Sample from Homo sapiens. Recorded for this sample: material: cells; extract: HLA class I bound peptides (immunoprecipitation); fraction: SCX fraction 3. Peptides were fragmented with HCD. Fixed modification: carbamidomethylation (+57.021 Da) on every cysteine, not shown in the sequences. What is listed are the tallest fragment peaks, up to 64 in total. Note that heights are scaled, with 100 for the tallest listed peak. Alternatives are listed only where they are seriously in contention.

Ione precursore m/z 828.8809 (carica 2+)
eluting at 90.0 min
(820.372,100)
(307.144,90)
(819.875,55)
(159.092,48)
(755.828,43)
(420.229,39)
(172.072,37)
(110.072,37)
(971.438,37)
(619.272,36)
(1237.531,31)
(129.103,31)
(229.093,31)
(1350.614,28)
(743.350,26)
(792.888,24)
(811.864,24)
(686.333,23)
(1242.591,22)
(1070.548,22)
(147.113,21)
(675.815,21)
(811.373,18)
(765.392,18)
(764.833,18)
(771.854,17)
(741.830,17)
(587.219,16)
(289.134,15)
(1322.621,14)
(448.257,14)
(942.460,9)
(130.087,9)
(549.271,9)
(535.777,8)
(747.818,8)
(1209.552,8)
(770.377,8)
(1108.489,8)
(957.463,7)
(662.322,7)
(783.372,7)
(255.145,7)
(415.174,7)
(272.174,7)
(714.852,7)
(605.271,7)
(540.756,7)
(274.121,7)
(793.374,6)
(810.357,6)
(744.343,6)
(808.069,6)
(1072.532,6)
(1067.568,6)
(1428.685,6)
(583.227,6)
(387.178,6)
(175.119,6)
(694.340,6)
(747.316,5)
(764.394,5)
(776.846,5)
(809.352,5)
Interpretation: NGGWGDIRDHELCK (high, 99%)
Monoisotopic mass: 1655.7474 Da
Precursor error: -0.1 ppm
Share of listed intensity explained: 77%
Backbone bonds with an ion: 11 of 13
Taxon: Homo sapiens
Measured neutral mass: 1655.747 Da
What each peak is:
110.072 → immonium H
129.103 → y1-H2O+
130.087 → y1-NH3+
147.113 → y1+
159.092 → immonium W
172.072 → b2+
229.093 → b3+
274.121 → int LC
289.134 → y2-H2O+
307.144 → y2+
387.178 → a4+
415.174 → b4+
420.229 → y3+
535.777 → y8++
549.271 → y4+
587.219 → b6+
619.272 → b11++
675.815 → b12++
686.333 → y5+
714.852 → y11++
743.350 → y12++
747.316 → b13-NH3++
747.818 → b13-NH3++ 13C
755.828 → b13++
771.854 → y13++
819.875 → p-H2O++
820.372 → p-NH3++
957.463 → y7+
971.438 → b9+
1070.548 → y8+
1108.489 → b10+
1237.531 → b11+
1242.591 → y10+
1322.621 → a12+
1350.614 → b12+
1428.685 → y11+